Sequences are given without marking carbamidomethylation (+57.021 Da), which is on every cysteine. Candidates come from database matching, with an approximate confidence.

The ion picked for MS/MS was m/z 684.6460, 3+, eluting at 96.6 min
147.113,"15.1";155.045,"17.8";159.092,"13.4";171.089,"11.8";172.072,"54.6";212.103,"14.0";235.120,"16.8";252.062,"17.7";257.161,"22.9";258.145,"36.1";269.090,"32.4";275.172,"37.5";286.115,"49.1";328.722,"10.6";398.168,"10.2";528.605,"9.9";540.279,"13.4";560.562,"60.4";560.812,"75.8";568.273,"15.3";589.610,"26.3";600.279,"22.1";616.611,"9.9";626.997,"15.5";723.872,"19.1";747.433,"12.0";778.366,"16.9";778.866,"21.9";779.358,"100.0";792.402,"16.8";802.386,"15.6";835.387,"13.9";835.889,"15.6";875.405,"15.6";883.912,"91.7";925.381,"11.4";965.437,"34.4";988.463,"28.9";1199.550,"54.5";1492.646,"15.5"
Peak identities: {"147.113": "y1 +K", "275.172": "y2 +Q", "779.358": "y6", "965.437": "y7 +W", "1199.550": "y9 +PH", "600.279": "y9^2", "778.366": "y13^2", "835.387": "y14^2 +N", "883.912": "y15^2 +P", "589.610": "y15^3", "172.072": "b2 +NG", "286.115": "b3 +N", "257.161": "y2-H2O", "258.145": "y2-NH3", "875.405": "y15-NH3^2", "155.045": "b2-NH3", "269.090": "b3-NH3", "212.103": "int. NP", "235.120": "int. PH", "398.168": "int. PNGE", "568.273": "int. PNGEGL", "159.092": "Imm-W", "778.866": "y13^2+i", "835.889": "y14^2+i"}
Sequences that fit:
  NGNPNGEGLPHWPEYDQK - 0.99
Formula: C90H126N26O30; Theoretical neutral mass: 2050.9133 Da; Mass error: +1.4 ppm; Share of listed intensity explained: 68%; Bond coverage: 9 of 17; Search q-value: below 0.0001; Protein: Liver carboxylesterase 1 (Ces1, Q8VCC2); Protein positions: 504-521; Species: Mus musculus

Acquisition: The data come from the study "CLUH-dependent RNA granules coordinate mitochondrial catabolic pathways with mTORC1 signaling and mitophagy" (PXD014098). The sample was sourced from Mus musculus. The peptides result from digestion with trypsin. MS2 spectra: HCD, acquired on Q Exactive.